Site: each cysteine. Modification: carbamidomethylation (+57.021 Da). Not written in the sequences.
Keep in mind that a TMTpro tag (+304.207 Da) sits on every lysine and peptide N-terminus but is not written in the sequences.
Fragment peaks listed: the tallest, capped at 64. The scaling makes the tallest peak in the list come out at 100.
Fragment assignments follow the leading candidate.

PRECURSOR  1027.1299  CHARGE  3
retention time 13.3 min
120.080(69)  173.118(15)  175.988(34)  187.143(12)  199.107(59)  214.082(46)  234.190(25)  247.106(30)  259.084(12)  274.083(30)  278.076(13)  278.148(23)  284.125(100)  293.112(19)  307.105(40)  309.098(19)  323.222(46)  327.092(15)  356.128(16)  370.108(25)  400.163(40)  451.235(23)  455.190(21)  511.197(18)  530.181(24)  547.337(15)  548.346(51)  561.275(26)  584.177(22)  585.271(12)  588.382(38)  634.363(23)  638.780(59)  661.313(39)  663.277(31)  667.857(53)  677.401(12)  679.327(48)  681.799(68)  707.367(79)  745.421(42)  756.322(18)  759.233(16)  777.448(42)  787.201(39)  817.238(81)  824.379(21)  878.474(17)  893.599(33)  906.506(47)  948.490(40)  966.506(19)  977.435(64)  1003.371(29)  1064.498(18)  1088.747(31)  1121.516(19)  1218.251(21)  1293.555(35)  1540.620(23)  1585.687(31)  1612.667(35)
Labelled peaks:
679.327 y6
547.337 b2
707.367 b3
1064.498 b6
1121.516 b7
1293.555 b9
1540.620 b11
661.313 y6-H2O
Proposed peptides:
#1 IECQDNGDGSCAVSYLPTEPGEYTI 90%
Mods: only the fixed ones; Precursor mass error: -2.6 ppm; Explained intensity: 13%; Protein match: Filamin-C (FLNC, Q14315); Position in protein: 1107-1131; Observed mass: 3078.368 Da; Cleavage: one end was not made by the enzyme; Order not shown by the fragments: I1-E2, Q4-N6, D8-G9, S10-C11, A12-E19, P20-I25

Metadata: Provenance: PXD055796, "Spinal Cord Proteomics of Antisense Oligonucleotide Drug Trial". Sample from Homo sapiens. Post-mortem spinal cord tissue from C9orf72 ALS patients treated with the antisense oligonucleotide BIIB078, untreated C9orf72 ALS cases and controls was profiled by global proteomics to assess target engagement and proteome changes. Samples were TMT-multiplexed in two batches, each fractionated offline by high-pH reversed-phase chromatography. Sample conditions: run type: fraction series; material: spinal cord tissue; extract: high-pH reversed-phase peptide fraction; fraction: 43. Digestion: trypsin. The fragmentation method was HCD, and the measurements were made on Orbitrap Astral.